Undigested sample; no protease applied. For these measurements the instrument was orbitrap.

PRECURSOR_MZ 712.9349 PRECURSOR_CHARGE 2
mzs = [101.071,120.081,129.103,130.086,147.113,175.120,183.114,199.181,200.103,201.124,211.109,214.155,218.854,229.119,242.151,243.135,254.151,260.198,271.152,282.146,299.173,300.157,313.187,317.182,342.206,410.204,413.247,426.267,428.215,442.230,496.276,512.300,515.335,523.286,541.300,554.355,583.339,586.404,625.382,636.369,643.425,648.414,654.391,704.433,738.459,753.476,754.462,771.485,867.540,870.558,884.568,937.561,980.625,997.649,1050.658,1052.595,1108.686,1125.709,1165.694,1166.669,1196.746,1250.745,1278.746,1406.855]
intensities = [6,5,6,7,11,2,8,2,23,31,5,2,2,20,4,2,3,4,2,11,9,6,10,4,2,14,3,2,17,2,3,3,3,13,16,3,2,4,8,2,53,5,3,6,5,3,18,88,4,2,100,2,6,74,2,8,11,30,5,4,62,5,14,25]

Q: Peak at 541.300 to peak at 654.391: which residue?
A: The step is 113.091; leucine or isoleucine (L/I) has residue mass 113.084 and matches it.

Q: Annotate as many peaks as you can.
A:
y1 147.113
y2 260.198
y5 586.404
y6 643.425
y7 771.485
y8 884.568
y9 997.649
y10 1125.709
y11 1196.746
y12^2+ 648.414
b2 229.119
b3 300.157
b4 428.215
b5 541.300
b6 654.391
b10 1052.595
b11^2+ 583.339
b12 1278.746
y1-H2O 129.103
y1-NH3 130.086
y7-NH3 754.462
y8-NH3 867.540
y9-NH3 980.625
y10-NH3 1108.686
b2-H2O 211.109
b3-H2O 282.146
b4-H2O 410.204
b5-H2O 523.286
b6-H2O 636.369
a2 201.124
internal AQ 200.103
internal QL-CO 214.155
internal QL 242.151
internal GGR 271.152
internal VAQ 299.173
internal AQL 313.187
Imm-Q 101.071

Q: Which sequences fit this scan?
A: EVAQLIQGGRLIK
ID confidence: confident
Alternative assignments: none

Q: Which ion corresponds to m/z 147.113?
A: Peak m/z 147.113 -> y1: the last residue (K), charge 1+.